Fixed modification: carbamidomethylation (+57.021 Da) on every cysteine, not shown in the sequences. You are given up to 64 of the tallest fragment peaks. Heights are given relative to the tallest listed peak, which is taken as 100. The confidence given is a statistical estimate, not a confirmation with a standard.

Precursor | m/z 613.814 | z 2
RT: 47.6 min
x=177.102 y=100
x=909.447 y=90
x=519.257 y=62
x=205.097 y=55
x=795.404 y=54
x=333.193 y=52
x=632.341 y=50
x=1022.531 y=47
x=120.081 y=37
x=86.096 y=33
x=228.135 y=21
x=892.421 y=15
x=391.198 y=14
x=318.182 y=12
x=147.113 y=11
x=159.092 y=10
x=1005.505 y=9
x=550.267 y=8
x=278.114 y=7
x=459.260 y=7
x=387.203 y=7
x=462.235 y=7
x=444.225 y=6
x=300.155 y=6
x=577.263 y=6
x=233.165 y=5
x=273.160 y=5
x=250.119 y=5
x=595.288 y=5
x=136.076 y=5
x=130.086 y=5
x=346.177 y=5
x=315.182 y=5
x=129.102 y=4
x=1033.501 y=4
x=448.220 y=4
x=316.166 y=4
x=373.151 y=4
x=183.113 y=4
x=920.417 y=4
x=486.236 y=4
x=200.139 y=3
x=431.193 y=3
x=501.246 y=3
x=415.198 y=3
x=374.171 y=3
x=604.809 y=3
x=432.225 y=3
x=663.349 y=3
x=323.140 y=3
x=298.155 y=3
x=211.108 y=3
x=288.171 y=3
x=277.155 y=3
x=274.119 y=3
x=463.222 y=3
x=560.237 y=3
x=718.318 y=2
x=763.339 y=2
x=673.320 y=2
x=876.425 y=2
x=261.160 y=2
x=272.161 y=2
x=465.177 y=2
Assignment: GFLNYLGEWK [near certain]
Mods: none | Chemical formula: C60H83N13O15 | Calculated mass: 1225.6132 Da | Cleavages seen: 8 of 9
Ions assigned: 86.10 -> imm L/I | 120.08 -> imm F | 129.10 -> y1-H2O | 130.09 -> y1-NH3 | 136.08 -> imm Y | 147.11 -> y1 | 159.09 -> imm W | 177.10 -> a2 | 200.14 -> internal LN-CO | 205.10 -> b2 | 228.14 -> internal LN | 233.17 -> internal FL-CO | 250.12 -> internal NY-CO | 261.16 -> internal FL | 277.16 -> internal YL | 278.11 -> internal NY | 300.16 -> internal LGE | 315.18 -> y2-H2O | 316.17 -> y2-NH3 | 318.18 -> b3 | 333.19 -> y2 | 373.15 -> internal GEW | 391.20 -> internal LNY | 415.20 -> b4-NH3 | 432.23 -> b4 | 444.23 -> y3-H2O | 448.22 -> internal NYLG | 462.24 -> y3 | 463.22 -> internal YLGE | 486.24 -> internal LGEW | 501.25 -> y4-H2O | 519.26 -> y4 | 595.29 -> b5 | 604.81 -> p-H2O^2+ | 632.34 -> y5 | 795.40 -> y6 | 876.43 -> b8-H2O | 892.42 -> y7-NH3 | 909.45 -> y7 | 1005.51 -> y8-NH3 | 1022.53 -> y8

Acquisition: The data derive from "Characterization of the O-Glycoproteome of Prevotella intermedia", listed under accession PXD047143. The sample was obtained from Prevotella intermedia ATCC 25611 = DSM 20706. Recorded for this sample: strain: ATCC 25611. Proteins were cut into peptides with trypsin. The spectra were recorded on Orbitrap Fusion Lumos.